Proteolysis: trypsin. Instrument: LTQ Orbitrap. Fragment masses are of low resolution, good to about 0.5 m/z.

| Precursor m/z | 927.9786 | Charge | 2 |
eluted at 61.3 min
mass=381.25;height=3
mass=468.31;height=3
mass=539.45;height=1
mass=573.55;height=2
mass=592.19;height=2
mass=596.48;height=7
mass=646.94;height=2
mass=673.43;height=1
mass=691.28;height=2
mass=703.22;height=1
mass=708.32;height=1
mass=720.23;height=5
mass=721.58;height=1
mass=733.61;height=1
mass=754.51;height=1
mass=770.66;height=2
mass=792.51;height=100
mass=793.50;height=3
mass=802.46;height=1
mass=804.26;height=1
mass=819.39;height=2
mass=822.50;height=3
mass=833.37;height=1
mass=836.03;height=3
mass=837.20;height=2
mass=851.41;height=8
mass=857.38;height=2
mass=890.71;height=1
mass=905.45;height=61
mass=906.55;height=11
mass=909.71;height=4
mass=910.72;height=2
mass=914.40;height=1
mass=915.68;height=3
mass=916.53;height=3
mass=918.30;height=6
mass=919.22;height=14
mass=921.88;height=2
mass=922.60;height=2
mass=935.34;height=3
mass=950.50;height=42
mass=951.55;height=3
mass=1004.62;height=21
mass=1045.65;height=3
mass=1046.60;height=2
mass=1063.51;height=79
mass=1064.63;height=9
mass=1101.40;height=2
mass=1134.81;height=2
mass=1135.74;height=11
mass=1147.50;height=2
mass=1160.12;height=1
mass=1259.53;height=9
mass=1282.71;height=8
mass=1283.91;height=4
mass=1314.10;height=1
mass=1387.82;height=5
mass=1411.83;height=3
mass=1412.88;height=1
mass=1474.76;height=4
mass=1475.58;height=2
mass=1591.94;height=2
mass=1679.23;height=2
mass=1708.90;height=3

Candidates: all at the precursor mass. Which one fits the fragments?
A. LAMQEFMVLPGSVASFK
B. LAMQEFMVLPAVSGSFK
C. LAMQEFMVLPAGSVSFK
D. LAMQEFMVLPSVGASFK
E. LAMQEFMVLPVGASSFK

E
How many b and y ions match? 17 for A, 17 for B, 17 for C, 17 for D and 22 for E.

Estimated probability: 99%
Peak identities: y3 (381.25), y4 (468.31), y6 (596.48), b6 (720.23), y14++ (770.66), y8 (792.51), y8 isotope (793.50), y15++ (836.03), b7 (851.41), y9 (905.45), y9 isotope (906.55), precursor-H2O++ (919.22), b8 (950.50), b8 isotope (951.55), y10 (1004.62), b9-H2O (1045.65), b9 (1063.51), b9 isotope (1064.63), y11 (1135.74), b11 (1259.53), y12 (1282.71), b13 (1387.82), y13 (1411.83), y13 isotope (1412.88), b14 (1474.76), b14 isotope (1475.58), b16 (1708.90)